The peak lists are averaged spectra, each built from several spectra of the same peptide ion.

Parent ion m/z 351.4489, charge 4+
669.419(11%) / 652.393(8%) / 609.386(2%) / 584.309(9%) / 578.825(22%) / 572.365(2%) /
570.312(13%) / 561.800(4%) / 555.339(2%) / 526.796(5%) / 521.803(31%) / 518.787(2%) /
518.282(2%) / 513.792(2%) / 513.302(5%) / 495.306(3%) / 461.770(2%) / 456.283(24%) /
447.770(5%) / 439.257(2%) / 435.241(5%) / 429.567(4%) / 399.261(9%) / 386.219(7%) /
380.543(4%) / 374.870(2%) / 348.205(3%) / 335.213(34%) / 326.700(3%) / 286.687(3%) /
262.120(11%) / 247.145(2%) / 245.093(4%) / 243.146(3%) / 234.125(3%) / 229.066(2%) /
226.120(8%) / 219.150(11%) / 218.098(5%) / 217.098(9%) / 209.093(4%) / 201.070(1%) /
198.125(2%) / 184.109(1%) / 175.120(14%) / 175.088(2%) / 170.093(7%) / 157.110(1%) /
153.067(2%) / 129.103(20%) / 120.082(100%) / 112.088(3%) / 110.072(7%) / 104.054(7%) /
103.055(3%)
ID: VFNMNKPGALRR
Match probability: 0.99
Not ruled out: none
Molecular formula: C61H103N21O15S | Explained intensity: 75%
Labelled peaks: 175.120 (y1); 572.365 (y5); 286.687 (y5^2+); 669.419 (y6); 335.213 (y6^2+); 399.261 (y7^2+); 456.283 (y8^2+); 521.803 (y9^2+); 348.205 (y9^3+); 578.825 (y10^2+); 386.219 (y10^3+); 435.241 (y11^3+); 247.145 (b2); 157.110 (y1-18); 555.339 (y5-17); 652.393 (y6-17); 326.700 (y6-17^2+); 447.770 (y8-17^2+); 570.312 (y10-17^2+); 219.150 (a2); 226.120 (internal PGA); 234.125 (internal FN-28); 243.146 (internal NK); 262.120 (internal FN); 495.306 (internal PGALR); 104.054 (imm(M)); 112.088 (imm(R-17)); 120.082 (imm(F))

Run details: In terms of species, the sample is from Escherichia coli. Precursors were fragmented using HCD.